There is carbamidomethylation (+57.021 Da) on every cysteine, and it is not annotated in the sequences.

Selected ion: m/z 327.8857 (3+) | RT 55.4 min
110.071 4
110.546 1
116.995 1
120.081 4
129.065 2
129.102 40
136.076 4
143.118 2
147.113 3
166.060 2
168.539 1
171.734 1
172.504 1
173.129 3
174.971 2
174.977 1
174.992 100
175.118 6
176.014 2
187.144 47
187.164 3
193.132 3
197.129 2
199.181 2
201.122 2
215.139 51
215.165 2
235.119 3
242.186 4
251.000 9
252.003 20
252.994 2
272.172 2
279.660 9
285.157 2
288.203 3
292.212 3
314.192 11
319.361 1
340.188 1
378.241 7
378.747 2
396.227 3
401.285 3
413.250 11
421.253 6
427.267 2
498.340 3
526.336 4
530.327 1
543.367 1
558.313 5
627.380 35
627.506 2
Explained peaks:
175.118: y1
288.203: y2
401.285: y3
498.340: y4
627.380: y5
314.192: y5^2+
378.241: y6^2+
199.181: a2
Best candidate: ILKEPIIR
Certainty: firm, 99%
Calculated monoisotopic mass: 980.6383 Da; Error: -3.0 ppm; Bond coverage: 6 of 7; Source protein: Cell division cycle protein 27 homolog (Cdc27, A0A9J7GIC0); Protein positions: 686-693; Taxon: Cricetulus griseus; Measured neutral mass: 980.635 Da

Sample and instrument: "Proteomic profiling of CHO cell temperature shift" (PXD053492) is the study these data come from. Organism of origin: Cricetulus griseus. Conditions of this sample: strain: CHO-K1 (monoclonal antibody producing); material: cells; medium: SFM-II; treatment: temperature shift to 31 °C. The protease used was trypsin. Data were collected with HCD fragmentation on Orbitrap Eclipse.